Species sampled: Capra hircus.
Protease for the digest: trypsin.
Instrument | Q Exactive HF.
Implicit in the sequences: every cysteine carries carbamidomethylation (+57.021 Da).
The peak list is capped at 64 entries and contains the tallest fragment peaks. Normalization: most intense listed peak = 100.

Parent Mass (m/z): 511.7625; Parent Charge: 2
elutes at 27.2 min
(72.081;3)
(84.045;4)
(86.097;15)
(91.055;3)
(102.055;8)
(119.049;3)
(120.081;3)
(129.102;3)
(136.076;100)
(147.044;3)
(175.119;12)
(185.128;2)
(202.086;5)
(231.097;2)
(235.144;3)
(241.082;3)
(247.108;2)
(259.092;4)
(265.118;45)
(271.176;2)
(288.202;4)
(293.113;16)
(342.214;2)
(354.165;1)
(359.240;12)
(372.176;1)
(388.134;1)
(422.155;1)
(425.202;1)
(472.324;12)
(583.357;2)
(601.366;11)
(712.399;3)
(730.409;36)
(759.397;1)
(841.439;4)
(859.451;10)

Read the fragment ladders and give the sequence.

Precursor: m/z 511.7625; charge: 2+; neutral mass: 1021.510 Da.

Reading the y ions from the C-terminus, with water plus a proton (19.018) as the start:
y1 175.119: +156.101 = R
y2 288.202: +113.083 = L/I
y3 359.240: +71.038 = A
y4 472.324: +113.084 = L/I
y5 601.366: +129.042 = E
y6 730.409: +129.043 = E
y7 859.451: +129.042 = E
Taking the last y ion from MH+ leaves 163.07 = Y

Take a proton (1.007) as the start and read the b series from the N-terminus:
b2 293.113: +292.106 = a gap that could be E + Y
b3 422.155: +129.042 = E

With a calculated mass of 1021.508 Da, YEEEIALR is the matched peptide. Caveat: nothing in these steps tells L from I.

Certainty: 0.99
Matched peaks: y1 +R 175.12 | y2 +L 288.20 | y3 +A 359.24 | y4 +I 472.32 | y5 +E 601.37 | y6 +E 730.41 | y7 +E 859.45 | b2 +YE 293.11 | b3 +E 422.16 | y2-NH3 271.18 | y3-NH3 342.21 | y5-H2O 583.36 | y6-H2O 712.40 | y7-H2O 841.44 | a2 265.12 | int(IA) 185.13 | int(EE-CO) 231.10 | int(EE-H2O) 241.08 | int(EE) 259.09 | int(EEI-H2O) 354.17 | int(EEI) 372.18 | int(EEE) 388.13 | imm E-H2O 84.05 | imm L/I 86.10 | imm E 102.06 | imm Y 136.08